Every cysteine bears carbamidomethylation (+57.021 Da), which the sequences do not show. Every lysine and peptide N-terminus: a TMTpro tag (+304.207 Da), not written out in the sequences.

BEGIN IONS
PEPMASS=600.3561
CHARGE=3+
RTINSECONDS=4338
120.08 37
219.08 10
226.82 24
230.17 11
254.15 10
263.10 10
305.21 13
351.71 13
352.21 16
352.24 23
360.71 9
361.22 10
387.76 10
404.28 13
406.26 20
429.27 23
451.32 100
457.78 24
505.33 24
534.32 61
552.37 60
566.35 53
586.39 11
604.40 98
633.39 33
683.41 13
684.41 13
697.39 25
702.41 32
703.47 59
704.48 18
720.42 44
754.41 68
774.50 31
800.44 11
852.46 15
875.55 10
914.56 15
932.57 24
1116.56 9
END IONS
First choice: VTVVATGIGMDK
P(correct): 0.99
Elemental formula: C67[13C]14H141N15[15N]4O23S
Calculated mass: 1798.0520 Da
Mass error: -3.0 ppm
Share of listed intensity explained: 49%
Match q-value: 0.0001
Order not fixed by the main ion series: none
Assignments:
mz,ion
451.32,y1
604.40,b3
754.41,y4
703.47,b4
566.35,y2
774.50,b5
697.39,y3
932.57,b7
505.33,b2
914.56,b7-H2O
305.21,intact tag
404.28,b1
586.39,b3-H2O
875.55,b6

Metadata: The protease used was trypsin. Acquired on Orbitrap Fusion Lumos.